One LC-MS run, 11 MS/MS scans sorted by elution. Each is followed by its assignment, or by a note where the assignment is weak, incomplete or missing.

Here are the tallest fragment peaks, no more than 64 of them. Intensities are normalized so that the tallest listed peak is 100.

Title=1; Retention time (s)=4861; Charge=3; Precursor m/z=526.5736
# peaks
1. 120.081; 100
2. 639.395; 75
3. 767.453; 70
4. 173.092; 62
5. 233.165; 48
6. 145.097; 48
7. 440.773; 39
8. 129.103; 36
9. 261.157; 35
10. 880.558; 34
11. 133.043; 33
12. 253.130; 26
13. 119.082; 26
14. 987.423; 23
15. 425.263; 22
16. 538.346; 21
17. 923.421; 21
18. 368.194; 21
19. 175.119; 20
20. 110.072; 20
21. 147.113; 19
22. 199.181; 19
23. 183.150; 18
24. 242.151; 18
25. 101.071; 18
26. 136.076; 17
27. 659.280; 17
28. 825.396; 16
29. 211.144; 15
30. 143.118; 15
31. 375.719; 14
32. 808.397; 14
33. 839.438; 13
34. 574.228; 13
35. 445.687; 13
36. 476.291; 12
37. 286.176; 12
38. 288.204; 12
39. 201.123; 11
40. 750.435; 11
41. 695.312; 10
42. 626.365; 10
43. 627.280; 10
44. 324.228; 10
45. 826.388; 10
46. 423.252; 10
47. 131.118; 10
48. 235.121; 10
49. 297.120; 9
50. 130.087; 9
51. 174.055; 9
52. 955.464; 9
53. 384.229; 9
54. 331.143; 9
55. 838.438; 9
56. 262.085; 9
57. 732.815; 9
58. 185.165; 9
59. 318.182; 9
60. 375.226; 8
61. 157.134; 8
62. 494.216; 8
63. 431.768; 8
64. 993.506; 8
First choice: IFGIC(+57.02)PHM(+15.99)TEDNK
Match confidence: 85%
Other candidates: IFGLC(+57.02)PHM(+15.99)TEDNK, probability 10%
Leucine and isoleucine cannot be told apart here.
Ions assigned (first sequence): y1 = 147.113, y7^2 = 445.687, y8 = 987.423, y8^2 = 494.216, y9^2 = 574.228, y12^2 = 732.815, b2 = 261.157, b3 = 318.182, b7 = 825.396, b11^2 = 659.280, y1-H2O = 129.103, y1-NH3 = 130.087, y8-CH4SO = 923.421, a2 = 233.165, int(GIC(+57.02)) = 331.143, imm. H = 110.072, imm. F = 120.081, imm. C(cam) = 133.043

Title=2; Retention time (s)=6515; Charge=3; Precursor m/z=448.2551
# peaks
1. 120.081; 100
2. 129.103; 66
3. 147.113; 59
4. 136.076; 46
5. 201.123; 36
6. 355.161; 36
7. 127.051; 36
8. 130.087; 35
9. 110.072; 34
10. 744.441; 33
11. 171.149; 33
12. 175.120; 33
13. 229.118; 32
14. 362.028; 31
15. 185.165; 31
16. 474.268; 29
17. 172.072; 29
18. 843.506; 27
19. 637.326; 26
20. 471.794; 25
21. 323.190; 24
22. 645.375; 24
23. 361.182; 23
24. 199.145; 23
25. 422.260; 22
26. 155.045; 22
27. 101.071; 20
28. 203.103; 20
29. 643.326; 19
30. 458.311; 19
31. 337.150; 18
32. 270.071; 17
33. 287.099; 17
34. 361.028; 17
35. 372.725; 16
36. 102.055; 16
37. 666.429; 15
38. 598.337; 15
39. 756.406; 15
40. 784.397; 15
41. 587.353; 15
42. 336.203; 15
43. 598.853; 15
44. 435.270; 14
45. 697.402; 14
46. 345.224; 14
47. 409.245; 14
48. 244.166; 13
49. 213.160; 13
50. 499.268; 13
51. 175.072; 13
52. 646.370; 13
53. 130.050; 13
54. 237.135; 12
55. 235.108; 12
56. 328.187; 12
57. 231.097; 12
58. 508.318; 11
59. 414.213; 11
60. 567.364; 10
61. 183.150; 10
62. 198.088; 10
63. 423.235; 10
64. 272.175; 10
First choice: GNDLVVVHVYVK as its M+1 isotope
Match confidence: 99%
Ions assigned: y1 = 147.113, y3 = 409.245, y4 = 508.318, y5 = 645.375, y5^2 = 323.190, y6 = 744.441, y6^2 = 372.725, y7 = 843.506, y7^2 = 422.260, y8^2 = 471.794, b2 = 172.072, b3 = 287.099, y1-H2O = 129.103, y1-NH3 = 130.087, b2-NH3 = 155.045, b3-NH3 = 270.071, int(DLV) = 328.187, int(VVH) = 336.203, int(VVVH) = 435.270, int(VHVY) = 499.268, imm. H = 110.072, imm. Y = 136.076

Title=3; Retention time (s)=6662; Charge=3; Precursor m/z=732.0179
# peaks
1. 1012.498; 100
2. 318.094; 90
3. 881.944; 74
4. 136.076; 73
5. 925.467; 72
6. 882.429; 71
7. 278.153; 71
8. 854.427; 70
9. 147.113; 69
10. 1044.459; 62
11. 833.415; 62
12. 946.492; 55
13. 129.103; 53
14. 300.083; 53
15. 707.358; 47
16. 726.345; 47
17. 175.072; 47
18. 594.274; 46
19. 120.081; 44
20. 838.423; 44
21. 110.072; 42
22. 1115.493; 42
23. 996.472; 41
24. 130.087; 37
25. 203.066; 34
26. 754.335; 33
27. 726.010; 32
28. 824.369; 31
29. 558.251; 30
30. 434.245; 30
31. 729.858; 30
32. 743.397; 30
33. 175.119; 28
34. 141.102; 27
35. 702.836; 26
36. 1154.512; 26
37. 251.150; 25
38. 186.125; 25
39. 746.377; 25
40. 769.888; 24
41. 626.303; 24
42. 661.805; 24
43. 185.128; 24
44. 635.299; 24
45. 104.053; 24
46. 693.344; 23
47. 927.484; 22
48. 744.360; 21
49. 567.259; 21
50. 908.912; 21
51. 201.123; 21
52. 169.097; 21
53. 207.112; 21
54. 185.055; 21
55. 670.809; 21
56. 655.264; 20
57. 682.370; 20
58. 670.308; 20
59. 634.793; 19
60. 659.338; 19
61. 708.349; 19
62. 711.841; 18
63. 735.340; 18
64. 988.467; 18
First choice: DSDLSHVQNK(+58.01)SAFLC(+57.02)GVMK
Match confidence: 40%
Ions assigned: y1 = 147.113, y2 = 278.153, y4 = 434.245, y5 = 594.274, y6 = 707.358, y7 = 854.427, y8 = 925.467, y9 = 1012.498, y15^2 = 882.429, b2 = 203.066, b3 = 318.094, b6 = 655.264, b7 = 754.335, b12^2 = 670.809, y1-H2O = 129.103, y1-NH3 = 130.087, y12-H2O^2 = 711.841, b2-H2O = 185.055, b3-H2O = 300.083, b12-H2O^2 = 661.805, b13-H2O^2 = 735.340, a2 = 175.072, parent-H2O^3 = 726.010, parent-NH3^3 = 726.345, int(LS) = 201.123, imm. M = 104.053, imm. H = 110.072, imm. F = 120.081

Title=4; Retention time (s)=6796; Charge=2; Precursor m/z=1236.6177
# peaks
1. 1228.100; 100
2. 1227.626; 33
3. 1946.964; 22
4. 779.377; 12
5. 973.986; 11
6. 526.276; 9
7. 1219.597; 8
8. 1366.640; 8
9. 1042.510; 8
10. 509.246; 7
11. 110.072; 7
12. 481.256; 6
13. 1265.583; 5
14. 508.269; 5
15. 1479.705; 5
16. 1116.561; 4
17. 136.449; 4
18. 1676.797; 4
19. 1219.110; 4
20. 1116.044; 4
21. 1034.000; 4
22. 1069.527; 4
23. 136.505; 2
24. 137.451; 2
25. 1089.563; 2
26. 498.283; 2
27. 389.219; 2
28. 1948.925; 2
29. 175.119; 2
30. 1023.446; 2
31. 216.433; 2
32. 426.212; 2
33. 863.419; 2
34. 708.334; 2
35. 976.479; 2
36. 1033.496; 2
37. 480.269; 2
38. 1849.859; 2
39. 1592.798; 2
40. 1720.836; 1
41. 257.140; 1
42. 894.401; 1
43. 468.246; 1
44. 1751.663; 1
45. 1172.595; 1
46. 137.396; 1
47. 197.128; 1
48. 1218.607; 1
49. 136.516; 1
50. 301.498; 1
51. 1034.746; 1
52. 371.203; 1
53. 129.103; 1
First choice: QLFHPEQLITGK(+57.02)EDAANNYAR
Match confidence: 75%
Ions assigned: y1 = 175.119, y6 = 708.334, y7 = 779.377, y8 = 894.401, y9 = 1023.446, y11 = 1265.583, y12 = 1366.640, y13 = 1479.705, y14 = 1592.798, y15 = 1720.836, y17 = 1946.964, y17^2 = 973.986, y18^2 = 1042.510, y19^2 = 1116.044, y20^2 = 1172.595, b3 = 389.219, b4 = 526.276, y18-H2O^2 = 1033.496, y18-NH3^2 = 1034.000, b3-H2O = 371.203, b4-H2O = 508.269, b4-NH3 = 509.246, b8-NH3 = 976.479, b9-NH3 = 1089.563, b14-NH3 = 1676.797, a4 = 498.283, parent-H2O^2 = 1227.626, parent-NH3^2 = 1228.100, int(PEQL) = 468.246, imm. H = 110.072

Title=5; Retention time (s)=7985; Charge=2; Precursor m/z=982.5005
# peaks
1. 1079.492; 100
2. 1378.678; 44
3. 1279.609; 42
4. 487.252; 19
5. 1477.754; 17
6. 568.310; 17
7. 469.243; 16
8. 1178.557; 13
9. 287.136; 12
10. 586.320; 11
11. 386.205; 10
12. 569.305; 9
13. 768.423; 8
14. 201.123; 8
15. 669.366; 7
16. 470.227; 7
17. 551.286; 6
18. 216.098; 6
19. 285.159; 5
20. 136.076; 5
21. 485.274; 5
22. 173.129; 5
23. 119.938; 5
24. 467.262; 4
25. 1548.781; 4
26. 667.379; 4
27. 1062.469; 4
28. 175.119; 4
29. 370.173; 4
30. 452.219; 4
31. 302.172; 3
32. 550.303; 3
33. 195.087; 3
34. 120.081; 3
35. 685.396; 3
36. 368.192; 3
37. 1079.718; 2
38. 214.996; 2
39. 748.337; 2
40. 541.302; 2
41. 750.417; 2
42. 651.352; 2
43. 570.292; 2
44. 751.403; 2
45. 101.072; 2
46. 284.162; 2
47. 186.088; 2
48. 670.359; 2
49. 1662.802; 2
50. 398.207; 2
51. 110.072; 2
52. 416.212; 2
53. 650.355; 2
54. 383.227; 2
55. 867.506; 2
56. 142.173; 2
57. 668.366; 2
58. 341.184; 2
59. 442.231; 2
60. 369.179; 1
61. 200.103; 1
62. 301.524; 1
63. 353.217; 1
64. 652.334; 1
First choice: TVTNAVVTVPAYFND(-18.01)SQR
Match confidence: 55%
Other candidates: TVTNAVVTVPAYFNDS(-18.01)QR, probability 30%
These differ only in where the modification sits.
Ions assigned (first sequence): y1 = 175.119, y6 = 748.337, y9 = 1079.492, y10 = 1178.557, y11 = 1279.609, y12 = 1378.678, y14 = 1548.781, b2 = 201.123, b3 = 302.172, b4 = 416.212, b5 = 487.252, b6 = 586.320, b7 = 685.396, y9-NH3 = 1062.469, b3-H2O = 284.162, b4-H2O = 398.207, b5-H2O = 469.243, b5-NH3 = 470.227, b6-H2O = 568.310, b7-H2O = 667.379, b7-NH3 = 668.366, b8-H2O = 768.423, a2 = 173.129, int(NA) = 186.088, int(TN) = 216.098, int(TNA) = 287.136, int(VTNA) = 386.205, imm. Q = 101.072, imm. F = 120.081, imm. Y = 136.076

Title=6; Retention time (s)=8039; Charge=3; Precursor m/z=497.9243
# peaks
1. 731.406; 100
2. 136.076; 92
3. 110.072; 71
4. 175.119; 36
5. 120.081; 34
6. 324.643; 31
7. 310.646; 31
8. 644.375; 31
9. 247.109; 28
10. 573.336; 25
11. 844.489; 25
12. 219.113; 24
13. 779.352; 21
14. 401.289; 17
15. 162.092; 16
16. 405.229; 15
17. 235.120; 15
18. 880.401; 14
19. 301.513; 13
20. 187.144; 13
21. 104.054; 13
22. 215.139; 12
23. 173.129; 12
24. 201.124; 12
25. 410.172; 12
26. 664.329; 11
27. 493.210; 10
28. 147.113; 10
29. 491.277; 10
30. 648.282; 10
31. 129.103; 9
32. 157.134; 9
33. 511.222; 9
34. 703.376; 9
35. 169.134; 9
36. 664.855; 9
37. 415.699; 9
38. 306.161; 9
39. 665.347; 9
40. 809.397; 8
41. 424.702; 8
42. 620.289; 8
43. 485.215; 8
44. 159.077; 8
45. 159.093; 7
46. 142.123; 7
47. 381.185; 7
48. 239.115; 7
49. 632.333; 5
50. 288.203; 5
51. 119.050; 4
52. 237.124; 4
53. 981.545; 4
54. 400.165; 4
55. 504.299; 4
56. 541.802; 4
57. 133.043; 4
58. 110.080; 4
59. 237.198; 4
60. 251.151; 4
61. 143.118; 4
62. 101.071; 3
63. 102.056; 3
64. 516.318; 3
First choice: (+26.02)-YGYTHLSAGDLLR
Match confidence: 70%
Ions assigned: y1 = 175.119, y2 = 288.203, y3 = 401.289, y4 = 516.318, y5 = 573.336, y6 = 644.375, y7 = 731.406, y8 = 844.489, y9 = 981.545, y9^2 = 491.277, y10^2 = 541.802, b2 = 247.109, b3 = 410.172, b4 = 511.222, b5 = 648.282, b5^2 = 324.643, b6^2 = 381.185, b7^2 = 424.702, b4-H2O = 493.210, b7-H2O^2 = 415.699, a1 = 162.092, a2 = 219.113, int(SA) = 159.077, int(LS-CO) = 173.129, int(LS) = 201.124, int(TH) = 239.115, int(HL) = 251.151, imm. H = 110.072, imm. Y = 136.076

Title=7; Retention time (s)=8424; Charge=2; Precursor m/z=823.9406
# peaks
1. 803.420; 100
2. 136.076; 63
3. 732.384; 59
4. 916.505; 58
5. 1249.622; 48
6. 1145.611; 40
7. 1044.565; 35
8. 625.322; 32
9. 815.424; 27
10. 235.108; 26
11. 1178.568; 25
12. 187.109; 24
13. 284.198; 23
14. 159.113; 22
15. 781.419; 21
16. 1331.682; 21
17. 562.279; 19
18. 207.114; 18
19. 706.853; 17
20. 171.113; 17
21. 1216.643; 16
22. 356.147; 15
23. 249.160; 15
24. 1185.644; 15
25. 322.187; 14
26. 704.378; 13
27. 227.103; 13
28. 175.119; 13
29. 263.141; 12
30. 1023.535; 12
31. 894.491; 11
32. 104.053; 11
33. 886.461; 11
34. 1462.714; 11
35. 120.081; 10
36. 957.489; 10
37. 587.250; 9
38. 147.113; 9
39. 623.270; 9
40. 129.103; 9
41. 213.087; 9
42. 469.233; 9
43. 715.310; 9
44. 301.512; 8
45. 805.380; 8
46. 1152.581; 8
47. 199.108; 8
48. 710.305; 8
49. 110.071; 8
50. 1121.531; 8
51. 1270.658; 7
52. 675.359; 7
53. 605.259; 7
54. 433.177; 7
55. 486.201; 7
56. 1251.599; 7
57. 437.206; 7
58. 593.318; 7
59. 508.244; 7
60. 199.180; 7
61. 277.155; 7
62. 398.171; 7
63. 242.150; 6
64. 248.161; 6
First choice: AVIIAGGTMQPVADFR as its M+1 isotope
Match confidence: 99%
Ions assigned: y1 = 175.119, y2 = 322.187, y4 = 508.244, y6 = 704.378, y10 = 1121.531, y11 = 1178.568, y12 = 1249.622, b2 = 171.113, b3 = 284.198, imm. M = 104.053, imm. F = 120.081

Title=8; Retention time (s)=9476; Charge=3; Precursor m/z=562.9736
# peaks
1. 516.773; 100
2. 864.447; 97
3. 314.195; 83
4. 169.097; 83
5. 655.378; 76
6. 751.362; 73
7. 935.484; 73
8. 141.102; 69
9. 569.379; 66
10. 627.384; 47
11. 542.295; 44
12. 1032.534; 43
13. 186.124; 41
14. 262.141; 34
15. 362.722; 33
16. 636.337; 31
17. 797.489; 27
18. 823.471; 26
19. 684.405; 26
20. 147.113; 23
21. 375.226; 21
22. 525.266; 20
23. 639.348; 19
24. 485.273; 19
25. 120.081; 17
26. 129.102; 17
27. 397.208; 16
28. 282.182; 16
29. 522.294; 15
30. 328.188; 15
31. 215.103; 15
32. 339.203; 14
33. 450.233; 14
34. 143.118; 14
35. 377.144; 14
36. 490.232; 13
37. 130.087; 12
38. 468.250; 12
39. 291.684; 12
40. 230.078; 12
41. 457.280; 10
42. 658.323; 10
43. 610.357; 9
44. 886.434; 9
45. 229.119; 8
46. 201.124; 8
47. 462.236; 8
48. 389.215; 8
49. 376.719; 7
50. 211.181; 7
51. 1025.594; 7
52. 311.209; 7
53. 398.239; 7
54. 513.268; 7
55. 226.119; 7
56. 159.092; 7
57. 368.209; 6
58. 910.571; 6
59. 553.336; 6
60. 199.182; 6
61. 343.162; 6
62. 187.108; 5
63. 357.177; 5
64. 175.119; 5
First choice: GLK(+57.02)EGIPALDNFLDK
Match confidence: 50%
Other candidates: (+57.02)-GLKEGIPALDNFLDK, probability 15%; GLKE(+57.02)GIPALDNFLDK, probability 10%
These differ only in where the modification sits.
Ions assigned (first sequence): y1 = 147.113, y2 = 262.141, y3 = 375.226, y4 = 522.294, y5 = 636.337, y6 = 751.362, y7 = 864.447, y8 = 935.484, y8^2 = 468.250, y9 = 1032.534, y9^2 = 516.773, b4 = 485.273, b5 = 542.295, b6 = 655.378, b7^2 = 376.719, b8 = 823.471, y1-H2O = 129.102, y1-NH3 = 130.087, b3-NH3 = 339.203, b5-NH3 = 525.266, b7-NH3^2 = 368.209, a2 = 143.118, a4 = 457.280, a6 = 627.384, int(PA-CO) = 141.102, int(PA) = 169.097, int(LD-CO) = 201.124, int(LD) = 229.119, int(DN) = 230.078, int(IPA) = 282.182, int(LDN) = 343.162, int(DNF) = 377.144, int(EGIP) = 397.208, int(LDNF) = 490.232, int(PALDNF) = 658.323, imm. F = 120.081

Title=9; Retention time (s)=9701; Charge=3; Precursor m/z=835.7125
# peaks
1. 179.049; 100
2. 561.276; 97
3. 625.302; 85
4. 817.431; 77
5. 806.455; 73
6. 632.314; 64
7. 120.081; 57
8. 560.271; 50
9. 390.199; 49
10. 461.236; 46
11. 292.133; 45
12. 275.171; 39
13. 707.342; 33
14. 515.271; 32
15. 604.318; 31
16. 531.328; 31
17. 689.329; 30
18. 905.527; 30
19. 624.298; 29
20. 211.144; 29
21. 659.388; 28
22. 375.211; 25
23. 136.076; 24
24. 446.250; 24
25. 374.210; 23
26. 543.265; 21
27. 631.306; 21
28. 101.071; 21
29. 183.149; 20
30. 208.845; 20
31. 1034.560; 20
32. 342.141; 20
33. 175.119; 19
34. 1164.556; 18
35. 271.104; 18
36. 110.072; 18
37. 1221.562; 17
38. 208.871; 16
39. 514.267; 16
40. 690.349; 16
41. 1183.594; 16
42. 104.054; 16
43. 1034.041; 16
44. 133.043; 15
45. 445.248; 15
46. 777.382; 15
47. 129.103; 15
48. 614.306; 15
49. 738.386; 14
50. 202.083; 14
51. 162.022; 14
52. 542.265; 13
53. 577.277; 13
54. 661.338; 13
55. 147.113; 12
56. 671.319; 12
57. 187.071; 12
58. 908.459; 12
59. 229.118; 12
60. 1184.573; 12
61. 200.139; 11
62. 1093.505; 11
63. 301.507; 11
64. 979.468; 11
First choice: HEGPGVLSMANAGPNTNGSQFFIC(+57.02)
Match confidence: 90%
Ions assigned: y1 = 179.049, y2 = 292.133, b6 = 577.277, b7 = 690.349, b8 = 777.382, b10 = 979.468, b11 = 1093.505, b12 = 1164.556, b13 = 1221.562, imm. Q = 101.071, imm. M = 104.054, imm. H = 110.072, imm. F = 120.081, imm. C(cam) = 133.043

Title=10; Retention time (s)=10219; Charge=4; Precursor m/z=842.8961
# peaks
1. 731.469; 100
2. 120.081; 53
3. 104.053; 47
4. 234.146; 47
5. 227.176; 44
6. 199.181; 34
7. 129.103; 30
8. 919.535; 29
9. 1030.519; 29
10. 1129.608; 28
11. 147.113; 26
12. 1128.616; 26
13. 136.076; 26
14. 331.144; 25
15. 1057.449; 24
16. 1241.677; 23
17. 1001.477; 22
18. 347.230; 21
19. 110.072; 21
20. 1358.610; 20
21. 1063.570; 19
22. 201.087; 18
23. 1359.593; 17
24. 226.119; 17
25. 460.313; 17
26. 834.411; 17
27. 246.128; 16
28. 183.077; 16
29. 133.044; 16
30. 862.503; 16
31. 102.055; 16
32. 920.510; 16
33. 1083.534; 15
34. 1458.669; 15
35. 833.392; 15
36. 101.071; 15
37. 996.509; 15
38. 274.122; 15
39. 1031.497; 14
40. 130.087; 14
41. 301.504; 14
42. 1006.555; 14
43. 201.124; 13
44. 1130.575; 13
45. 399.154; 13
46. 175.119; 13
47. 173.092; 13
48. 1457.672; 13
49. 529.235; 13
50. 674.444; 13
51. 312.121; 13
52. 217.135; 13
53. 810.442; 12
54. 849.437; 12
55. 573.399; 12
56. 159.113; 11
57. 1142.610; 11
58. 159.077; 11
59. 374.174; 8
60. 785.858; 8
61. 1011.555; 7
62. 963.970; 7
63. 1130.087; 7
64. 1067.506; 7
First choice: EAESC(+57.02)DC(+57.02)LQGFQLTH(+57.02)SLGGGTGSGMGTLLISK
Match confidence: 15%
Other candidates: EAESC(+57.02)DC(+57.02)LQGFQLTH(+57.02)SLGGGTGSGMGTLLLSK, probability 15%
Leucine and isoleucine cannot be told apart here.
Ions assigned (first sequence): y1 = 147.113, y2 = 234.146, y3 = 347.230, y4 = 460.313, y5 = 573.399, y6 = 674.444, y7 = 731.469, y8 = 862.503, y9 = 919.535, y10 = 1006.555, y11 = 1063.570, b2 = 201.087, y1-H2O = 129.103, y1-NH3 = 130.087, y23-NH3^2 = 1130.087, b2-H2O = 183.077, b3-H2O = 312.121, b4-H2O = 399.154, a1 = 102.055, a2 = 173.092, int(GT) = 159.077, int(LL-CO) = 199.181, int(SL) = 201.124, int(LL) = 227.176, int(C(+57.02)L-CO) = 246.128, int(C(+57.02)L) = 274.122, imm. Q = 101.071, imm. M = 104.053, imm. H = 110.072, imm. F = 120.081, imm. C(cam) = 133.044

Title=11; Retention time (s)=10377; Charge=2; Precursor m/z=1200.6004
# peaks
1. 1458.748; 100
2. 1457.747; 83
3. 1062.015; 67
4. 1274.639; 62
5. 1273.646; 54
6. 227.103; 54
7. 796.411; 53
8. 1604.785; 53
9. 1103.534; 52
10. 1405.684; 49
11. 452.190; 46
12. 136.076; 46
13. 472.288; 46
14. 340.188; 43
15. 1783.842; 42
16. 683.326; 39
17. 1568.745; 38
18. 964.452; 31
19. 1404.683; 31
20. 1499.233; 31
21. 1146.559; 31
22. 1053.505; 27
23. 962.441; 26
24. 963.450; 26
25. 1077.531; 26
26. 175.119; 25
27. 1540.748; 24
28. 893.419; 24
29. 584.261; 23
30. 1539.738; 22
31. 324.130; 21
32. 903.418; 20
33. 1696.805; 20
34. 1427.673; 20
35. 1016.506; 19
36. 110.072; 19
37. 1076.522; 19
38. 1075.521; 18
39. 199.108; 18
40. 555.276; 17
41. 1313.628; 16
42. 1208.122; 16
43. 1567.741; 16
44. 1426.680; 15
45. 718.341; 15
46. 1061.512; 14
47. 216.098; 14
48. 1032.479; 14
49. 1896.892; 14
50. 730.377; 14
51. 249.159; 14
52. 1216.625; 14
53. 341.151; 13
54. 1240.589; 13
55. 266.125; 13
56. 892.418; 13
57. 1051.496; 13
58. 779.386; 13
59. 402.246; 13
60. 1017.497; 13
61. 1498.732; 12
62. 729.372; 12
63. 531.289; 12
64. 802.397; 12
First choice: LYPELSQ(+0.98)YMGLSLNEEEVQR as its M+1 isotope
Match confidence: 85%
Other candidates: LYPELSQYMGLSLNEEEVQR as its M+2 isotope, probability 5%
A deamidated peptide is hard to tell from a heavier isotope of the unmodified one.
Ions assigned (first sequence): y1 = 175.119, y3 = 402.246, y4 = 531.289, y7 = 903.418, y8 = 1016.506, y9 = 1103.534, y10 = 1216.625, y11 = 1273.646, y12 = 1404.683, y13 = 1567.741, y14 = 1696.805, y15 = 1783.842, y15^2 = 892.418, y16 = 1896.892, y18^2 = 1062.015, y18-NH3^2 = 1053.505, a2 = 249.159, int(PEL) = 340.188, imm. Y = 136.076, y11 M+1 = 1274.639, y12 M+1 = 1405.684, y13 M+1 = 1568.745

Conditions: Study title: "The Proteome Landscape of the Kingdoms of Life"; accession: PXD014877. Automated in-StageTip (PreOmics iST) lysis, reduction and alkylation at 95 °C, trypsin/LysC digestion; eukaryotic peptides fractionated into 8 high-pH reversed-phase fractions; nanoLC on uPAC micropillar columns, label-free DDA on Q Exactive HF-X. Experimental condition: organism: Gallus gallus; fraction: high-pH fraction 7. Protease for the digest: trypsin. For these spectra the fragmentation method was HCD.